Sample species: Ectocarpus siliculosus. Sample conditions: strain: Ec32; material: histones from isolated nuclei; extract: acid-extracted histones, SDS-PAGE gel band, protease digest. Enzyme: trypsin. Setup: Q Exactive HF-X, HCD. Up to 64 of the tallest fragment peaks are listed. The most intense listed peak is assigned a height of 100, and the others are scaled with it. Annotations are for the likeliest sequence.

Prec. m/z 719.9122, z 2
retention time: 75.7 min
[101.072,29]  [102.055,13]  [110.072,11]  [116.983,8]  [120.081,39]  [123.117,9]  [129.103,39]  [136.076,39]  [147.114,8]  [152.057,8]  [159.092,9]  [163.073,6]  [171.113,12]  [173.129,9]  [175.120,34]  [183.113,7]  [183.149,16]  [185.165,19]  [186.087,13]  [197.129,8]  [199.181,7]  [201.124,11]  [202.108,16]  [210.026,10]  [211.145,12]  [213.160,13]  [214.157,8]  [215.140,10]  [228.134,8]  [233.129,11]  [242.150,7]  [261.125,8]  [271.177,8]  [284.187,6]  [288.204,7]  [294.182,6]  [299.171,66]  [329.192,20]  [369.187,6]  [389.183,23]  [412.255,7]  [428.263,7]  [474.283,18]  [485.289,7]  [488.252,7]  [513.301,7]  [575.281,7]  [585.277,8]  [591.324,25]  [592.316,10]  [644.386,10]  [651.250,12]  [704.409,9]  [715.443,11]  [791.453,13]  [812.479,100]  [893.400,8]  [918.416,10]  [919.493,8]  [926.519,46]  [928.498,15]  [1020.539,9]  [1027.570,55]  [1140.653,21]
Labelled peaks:
| m/z | ion |
|---|---|
| 175.120 | y1 +R |
| 288.204 | y2 +L |
| 474.283 | y3 +W |
| 644.386 | y5 +GI |
| 812.479 | y7 +PA |
| 926.519 | y8 +N |
| 1027.570 | y9 +T |
| 1140.653 | y10 +L |
| 171.113 | b2 +LG |
| 299.171 | b3 +Q |
| 412.255 | b4 +L |
| 513.301 | b5 +T |
| 271.177 | a3 |
| 242.150 | int AGI |
| 101.072 | imm(Q) |
| 159.092 | imm(W) |
Putative IDs:
  LGQLTNPAGIWLR (0.99)
Mods: none; Elemental formula: C66H107N19O17; Precursor mass error: +0.4 ppm; Share of listed intensity explained: 42%; Bond coverage: 9 of 12; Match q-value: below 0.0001; From protein: Flavoprotein Monooxygenase (Esi_0104_0080, D7FH29); Position in protein: 911-923; Residues the ladder does not order: L1-G2, P7-A8, G9-I10